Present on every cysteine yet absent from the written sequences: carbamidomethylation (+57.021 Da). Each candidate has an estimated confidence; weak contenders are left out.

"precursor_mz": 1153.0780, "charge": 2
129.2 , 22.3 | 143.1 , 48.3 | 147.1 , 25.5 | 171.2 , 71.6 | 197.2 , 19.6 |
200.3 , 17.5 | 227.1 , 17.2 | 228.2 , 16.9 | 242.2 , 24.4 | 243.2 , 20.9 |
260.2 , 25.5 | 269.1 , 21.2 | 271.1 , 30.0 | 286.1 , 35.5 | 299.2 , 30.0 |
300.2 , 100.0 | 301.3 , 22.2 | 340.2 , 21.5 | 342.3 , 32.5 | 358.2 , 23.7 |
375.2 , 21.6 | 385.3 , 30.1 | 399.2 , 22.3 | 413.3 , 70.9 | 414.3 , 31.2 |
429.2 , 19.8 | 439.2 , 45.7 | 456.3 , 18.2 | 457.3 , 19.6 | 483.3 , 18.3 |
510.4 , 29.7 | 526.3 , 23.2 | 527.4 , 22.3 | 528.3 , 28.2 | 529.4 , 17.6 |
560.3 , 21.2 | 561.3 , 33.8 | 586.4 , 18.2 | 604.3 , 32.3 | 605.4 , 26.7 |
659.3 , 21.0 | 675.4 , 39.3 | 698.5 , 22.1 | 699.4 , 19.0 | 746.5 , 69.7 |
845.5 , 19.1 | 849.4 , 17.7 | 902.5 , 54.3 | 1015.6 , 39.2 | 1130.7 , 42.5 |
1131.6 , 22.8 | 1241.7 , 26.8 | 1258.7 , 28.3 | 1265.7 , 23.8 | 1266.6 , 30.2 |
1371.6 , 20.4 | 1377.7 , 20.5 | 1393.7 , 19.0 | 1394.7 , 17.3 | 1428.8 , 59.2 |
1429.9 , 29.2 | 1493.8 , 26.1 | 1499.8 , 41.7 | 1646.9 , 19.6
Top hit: AVAGASAMFAGLQDLGVANGEDLK, probability 99%
Elemental formula: C99H161N27O34S; Calculated monoisotopic mass: 2304.1420 Da; Mass error: -0.2 ppm; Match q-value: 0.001; From protein: Isoform 2 of Negative elongation factor B (NELFB, Q8WX92-2); Organism: Homo sapiens; Precursor neutral mass: 2304.141 Da; Order not shown by the fragments: A1-V2, A5-S6, G20-E21
Matched peaks: y1-18 (129.2); a2 (143.1); y1 (147.1); b2 (171.2); b3 (242.2); y2 (260.2); b4 (299.2); a5 (342.3); y3-17 (358.2); y3 (375.2); a6 (429.2); b6-18 (439.2); b6 (457.3); b7-18 (510.4); b7 (528.3); y5 (561.3); b8 (659.3); y6 (675.4); y7 (746.5); y8 (845.5); y9 (902.5); y10 (1015.6); y11 (1130.7); y11 M+1 (1131.6); y12-17 (1241.7); y12 (1258.7); y13 (1371.6); y14 (1428.8); y14 M+1 (1429.9); y15 (1499.8); y16 (1646.9)

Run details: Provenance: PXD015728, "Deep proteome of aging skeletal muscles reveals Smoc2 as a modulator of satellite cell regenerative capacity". The analysed material came from Homo sapiens. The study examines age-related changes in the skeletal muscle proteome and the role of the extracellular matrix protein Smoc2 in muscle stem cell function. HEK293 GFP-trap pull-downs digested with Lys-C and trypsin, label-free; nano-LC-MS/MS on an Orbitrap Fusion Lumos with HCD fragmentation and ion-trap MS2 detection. The peptides result from digestion with trypsin. Spectra were acquired on Orbitrap Fusion Lumos. Expect fragment mass errors of up to 0.5 m/z.